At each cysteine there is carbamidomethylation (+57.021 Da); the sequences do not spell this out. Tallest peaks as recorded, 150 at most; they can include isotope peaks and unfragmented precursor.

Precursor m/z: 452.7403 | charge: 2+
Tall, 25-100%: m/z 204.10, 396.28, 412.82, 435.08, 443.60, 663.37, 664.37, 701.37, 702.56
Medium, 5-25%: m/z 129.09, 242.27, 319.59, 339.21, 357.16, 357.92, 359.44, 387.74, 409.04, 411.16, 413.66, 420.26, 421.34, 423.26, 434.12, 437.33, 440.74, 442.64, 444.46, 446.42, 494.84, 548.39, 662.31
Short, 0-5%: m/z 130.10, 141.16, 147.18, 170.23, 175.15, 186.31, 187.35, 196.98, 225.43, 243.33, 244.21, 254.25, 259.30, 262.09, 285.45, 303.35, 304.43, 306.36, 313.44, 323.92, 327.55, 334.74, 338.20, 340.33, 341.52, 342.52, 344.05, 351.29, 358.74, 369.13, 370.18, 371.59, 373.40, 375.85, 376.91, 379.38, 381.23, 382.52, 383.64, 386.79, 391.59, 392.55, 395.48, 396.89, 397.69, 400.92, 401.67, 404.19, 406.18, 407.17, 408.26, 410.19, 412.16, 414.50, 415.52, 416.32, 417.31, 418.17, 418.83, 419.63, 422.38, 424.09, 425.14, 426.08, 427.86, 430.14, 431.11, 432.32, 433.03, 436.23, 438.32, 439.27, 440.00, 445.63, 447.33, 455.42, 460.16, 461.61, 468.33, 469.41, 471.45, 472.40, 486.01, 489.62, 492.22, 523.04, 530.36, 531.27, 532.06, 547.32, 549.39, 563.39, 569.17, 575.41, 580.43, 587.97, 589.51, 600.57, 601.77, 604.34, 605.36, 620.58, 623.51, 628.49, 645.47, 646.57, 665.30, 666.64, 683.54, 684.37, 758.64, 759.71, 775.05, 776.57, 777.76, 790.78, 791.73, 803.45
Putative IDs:
1) LKDQTDGK | 99%
Modified residues: none | Molecular formula: C37H65N11O15 | Calculated monoisotopic mass: 903.4662 Da | Intensity explained: 47% | Cleavages seen: 5 of 7 | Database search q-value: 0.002 | Protein's organism: Mus musculus | Neutral mass: 903.466 Da | Order not fixed by the main ion series: T5-D6, G7-K8
Fragment annotation: 129.09 y1-H2O, 204.10 y2, 242.27 b2, 339.21 b3-H2O, 357.16 b3, 396.28 y7(2+), 420.26 y4, 443.60 precursor-H2O(2+), 531.27 y5-NH3, 548.39 y5, 549.39 y5 13C, 663.37 y6, 664.37 y6 13C, 701.37 b6, 702.56 b6 13C

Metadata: Sample species: Mus musculus. The sample: strain: Neuro2A; material: cells; extract: FLAG immunoprecipitate. Proteolysis: trypsin. Note that the instrument was LTQ Orbitrap. Fragment tolerance: 0.5 m/z.